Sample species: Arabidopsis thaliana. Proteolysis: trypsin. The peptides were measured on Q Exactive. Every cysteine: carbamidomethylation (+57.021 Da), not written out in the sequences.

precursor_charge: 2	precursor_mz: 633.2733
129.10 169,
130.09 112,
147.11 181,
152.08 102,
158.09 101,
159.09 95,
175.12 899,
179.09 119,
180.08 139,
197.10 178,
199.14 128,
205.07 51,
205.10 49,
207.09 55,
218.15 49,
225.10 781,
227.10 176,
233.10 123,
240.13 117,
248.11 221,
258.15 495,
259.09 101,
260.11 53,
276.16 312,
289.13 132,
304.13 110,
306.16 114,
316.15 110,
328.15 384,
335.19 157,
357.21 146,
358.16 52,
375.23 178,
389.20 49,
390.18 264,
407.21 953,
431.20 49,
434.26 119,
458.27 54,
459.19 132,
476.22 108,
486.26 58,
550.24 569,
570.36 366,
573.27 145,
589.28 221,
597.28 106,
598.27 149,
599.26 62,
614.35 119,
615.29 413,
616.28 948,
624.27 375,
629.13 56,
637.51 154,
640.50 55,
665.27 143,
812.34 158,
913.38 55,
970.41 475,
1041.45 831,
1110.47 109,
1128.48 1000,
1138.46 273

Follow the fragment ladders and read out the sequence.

Precursor at m/z 633.2733 and 2+, hence neutral mass 1264.532 Da.

y-ion series, C-terminus onward, starting at 19.018 (water plus a proton):
y1 175.12: +156.10 = R
y? 550.24: +375.12 = a gap that this step does not resolve
y? 665.27: +115.03 = D
y? 812.34: +147.07 = F
y? 913.38: +101.04 = T
y? 970.41: +57.03 = G
y? 1041.45: +71.04 = A
y? 1128.48: +87.03 = S
The gap from the last y ion to the whole peptide (MH+) is 137.06, which corresponds to H

Sequence with mass gaps: HSAGTFD<375.12>R.

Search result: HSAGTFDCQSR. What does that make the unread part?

- C[+57.0215]QS: calculated 375.121, observed 375.12
Calculated mass 1264.525 Da; observed 1264.532 Da.

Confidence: 99%
Explained peaks: 175.12 y1 | 550.24 y4 | 665.27 y5 | 812.34 y6 | 913.38 y7 | 970.41 y8 | 1041.45 y9 | 1128.48 y10 | 225.10 b2 | 158.09 y1-NH3 | 1110.47 y10-H2O | 207.09 b2-H2O | 197.10 a2 | 624.27 precursor-H2O(2+)